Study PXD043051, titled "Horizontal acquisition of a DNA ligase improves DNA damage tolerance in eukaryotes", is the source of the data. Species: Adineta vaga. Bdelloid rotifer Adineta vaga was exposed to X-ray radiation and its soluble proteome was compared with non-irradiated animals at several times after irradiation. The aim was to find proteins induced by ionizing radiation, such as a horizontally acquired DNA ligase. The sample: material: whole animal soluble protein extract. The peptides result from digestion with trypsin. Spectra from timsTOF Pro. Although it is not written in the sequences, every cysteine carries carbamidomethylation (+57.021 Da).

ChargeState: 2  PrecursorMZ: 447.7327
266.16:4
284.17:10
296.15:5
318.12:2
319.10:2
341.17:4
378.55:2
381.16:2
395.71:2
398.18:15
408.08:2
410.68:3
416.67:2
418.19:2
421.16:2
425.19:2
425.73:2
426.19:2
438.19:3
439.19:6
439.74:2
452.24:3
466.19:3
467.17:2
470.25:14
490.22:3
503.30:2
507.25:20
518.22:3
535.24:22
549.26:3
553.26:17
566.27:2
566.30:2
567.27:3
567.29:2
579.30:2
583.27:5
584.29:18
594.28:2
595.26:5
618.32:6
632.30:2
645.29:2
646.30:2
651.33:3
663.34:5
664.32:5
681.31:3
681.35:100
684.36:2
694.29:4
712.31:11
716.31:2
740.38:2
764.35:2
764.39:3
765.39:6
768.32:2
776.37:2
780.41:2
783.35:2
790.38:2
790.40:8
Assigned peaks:
284.17,y2 +HK
470.25,y3 +W
584.29,y4 +N
681.35,y5 +P
341.17,y5(2+)
780.41,y6 +V
266.16,y2-H2O
452.24,y3-H2O
567.27,y4-NH3
664.32,y5-NH3
398.18,internal PNW
438.19,internal NWH
535.24,internal PNWH
Best match: NVPNWHK
Probability correct: 0.99
Not ruled out: none
PTMs: none; Formula: C41H59N13O10; Precursor mass error: +0.1 ppm; Bonds covered: 5 of 6; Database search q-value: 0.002; Neutral mass: 893.451 Da; Stretches of unproven order: H6-K7